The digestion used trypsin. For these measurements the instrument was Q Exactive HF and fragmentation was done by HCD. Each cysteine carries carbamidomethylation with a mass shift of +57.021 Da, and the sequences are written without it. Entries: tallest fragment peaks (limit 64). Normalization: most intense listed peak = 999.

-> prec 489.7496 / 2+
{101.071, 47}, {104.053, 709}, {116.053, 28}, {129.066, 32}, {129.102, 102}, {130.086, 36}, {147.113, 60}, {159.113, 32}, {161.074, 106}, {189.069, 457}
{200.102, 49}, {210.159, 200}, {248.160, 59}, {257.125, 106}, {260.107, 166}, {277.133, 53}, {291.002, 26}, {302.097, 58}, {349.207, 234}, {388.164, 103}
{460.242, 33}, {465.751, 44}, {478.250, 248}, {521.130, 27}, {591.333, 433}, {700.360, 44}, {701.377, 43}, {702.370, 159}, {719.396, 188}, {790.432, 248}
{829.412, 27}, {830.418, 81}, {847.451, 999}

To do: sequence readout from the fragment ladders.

Precursor at m/z 489.7496 and 2+, hence neutral mass 977.485 Da.

Series: y; read from: C-terminus; start: water plus a proton (19.018):
y1 147.113: +128.095 = K
y2 248.160: +101.047 = T
y3 349.207: +101.047 = T
y4 478.250: +129.043 = E
y5 591.333: +113.083 = L/I
y6 719.396: +128.063 = Q
y7 790.432: +71.036 = A
y8 847.451: +57.019 = G
Remaining mass between the last y ion and MH+: 131.04 = M

Stepping through the b ions from the N-terminus, beginning from a proton (1.007):
b2 189.069: +188.062 = a gap that could be G + M, or S + T
b3 260.107: +71.038 = A
b4 388.164: +128.057 = Q

The sequence assigned to this spectrum is MGAQIETTK, and its computed mass is 977.485 Da. These steps cannot tell L from I.

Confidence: secure, 99%
Ion assignments:
| m/z | ion |
|---|---|
| 847.451 | y_8 |
| 104.053 | Imm-M |
| 189.069 | b_2 |
| 591.333 | y_5 |
| 790.432 | y_7 |
| 478.250 | y_4 |
| 349.207 | y_3 |
| 719.396 | y_6 |
| 260.107 | b_3 |
| 702.370 | y_6-NH3 |
| 257.125 | int. GAQ |
| 161.074 | a_2 |
| 388.164 | b_4 |
| 129.102 | y_1-H2O |
| 830.418 | y_8-NH3 |
| 147.113 | y_1 |
| 248.160 | y_2 |
| 200.102 | int. AQ |
| 101.071 | Imm-Q |
| 701.377 | y_6-H2O |
| 130.086 | y_1-NH3 |
| 460.242 | y_4-H2O |
| 129.066 | int. GA |